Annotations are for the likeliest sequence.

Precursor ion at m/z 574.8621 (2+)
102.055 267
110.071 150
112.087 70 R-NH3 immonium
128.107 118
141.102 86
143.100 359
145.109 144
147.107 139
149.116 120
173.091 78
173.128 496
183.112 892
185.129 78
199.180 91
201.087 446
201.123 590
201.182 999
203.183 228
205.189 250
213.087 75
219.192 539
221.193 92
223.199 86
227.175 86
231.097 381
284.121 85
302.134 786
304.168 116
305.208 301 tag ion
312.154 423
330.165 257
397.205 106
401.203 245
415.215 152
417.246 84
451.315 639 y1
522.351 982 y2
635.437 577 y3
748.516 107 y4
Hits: {"(ac)-MARLIAK(itraq8)": "strong, 90%"}
Modifications: acetylation on the N-terminus and an iTRAQ 8-plex tag on K7 | Calculated monoisotopic mass: 1147.7054 Da | Precursor mass error: +3.7 ppm | Explained intensity: 23% | Backbone bonds with an ion: 4 of 6 | Order not fixed by the main ion series: M1-R3

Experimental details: The protease used was trypsin. Fragmentation by HCD; spectra measured on Q Exactive HF.